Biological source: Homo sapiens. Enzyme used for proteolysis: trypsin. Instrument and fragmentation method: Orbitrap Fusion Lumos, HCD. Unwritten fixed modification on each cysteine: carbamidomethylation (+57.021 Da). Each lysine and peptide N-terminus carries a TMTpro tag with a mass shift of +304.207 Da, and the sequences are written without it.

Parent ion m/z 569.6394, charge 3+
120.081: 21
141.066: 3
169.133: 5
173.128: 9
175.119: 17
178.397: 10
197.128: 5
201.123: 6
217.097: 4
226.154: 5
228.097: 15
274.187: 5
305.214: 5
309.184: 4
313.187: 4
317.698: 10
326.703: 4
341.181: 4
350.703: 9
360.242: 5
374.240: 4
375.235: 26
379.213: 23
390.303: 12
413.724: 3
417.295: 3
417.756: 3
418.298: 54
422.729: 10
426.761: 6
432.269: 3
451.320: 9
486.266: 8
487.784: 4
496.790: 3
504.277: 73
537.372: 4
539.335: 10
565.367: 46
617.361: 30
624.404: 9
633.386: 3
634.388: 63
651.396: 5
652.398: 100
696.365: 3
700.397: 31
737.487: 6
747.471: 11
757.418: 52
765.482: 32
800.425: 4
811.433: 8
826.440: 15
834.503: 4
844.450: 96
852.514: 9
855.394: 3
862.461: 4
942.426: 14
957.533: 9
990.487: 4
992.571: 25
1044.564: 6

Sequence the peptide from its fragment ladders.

Precursor record: m/z 569.6394 | charge 3+ | neutral mass 1705.896 Da.

The y series goes from the C-terminus, and its starting value is water plus a proton (19.018):
y1 175.119: +156.101 = R
y2 274.187: +99.068 = V
y3 375.235: +101.048 = T
y4 504.277: +129.042 = E
y5 617.361: +113.084 = L/I
y(n) 855.394: +238.033 = an unread stretch
y(n) 942.426: +87.032 = S
Last y ion to MH+: 764.48 = an unread stretch

b series, reading in from the N-terminus, initial value a proton (1.007):
b1 418.298: +417.291 = L/I with the terminal +304.21
b2 565.367: +147.069 = F
b3 652.398: +87.031 = S
b4 765.482: +113.084 = L/I
b5 852.514: +87.032 = S

The steps fix LFSLS[238.033]LETVR, where a mass stands for residues that they leave open. Leu and Ile weigh the same, so both are written L.

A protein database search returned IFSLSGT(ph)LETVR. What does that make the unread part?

Gap 238.033 -> GT(ph) (238.035)
The peptide's calculated mass is 1705.898 Da.

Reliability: 0.99
Explained peaks: {"175.119": "y1", "274.187": "y2", "375.235": "y3", "504.277": "y4", "617.361": "y5", "309.184": "y5^2", "855.394": "y7", "942.426": "y8", "418.298": "b1", "565.367": "b2", "652.398": "b3", "765.482": "b4", "852.514": "b5", "486.266": "y4-H2O", "700.397": "y6-H3PO4", "350.703": "y6-H3PO4^2", "757.418": "y7-H3PO4", "379.213": "y7-H3PO4^2", "844.450": "y8-H3PO4", "422.729": "y8-H3PO4^2", "957.533": "y9-H3PO4", "1044.564": "y10-H3PO4", "634.388": "b3-H2O", "747.471": "b4-H2O", "834.503": "b5-H2O", "992.571": "b7-H3PO4", "390.303": "a1", "537.372": "a2", "624.404": "a3", "737.487": "a4", "173.128": "internal SL-CO", "201.123": "internal SL", "120.081": "immonium F", "305.214": "cleaved tag"}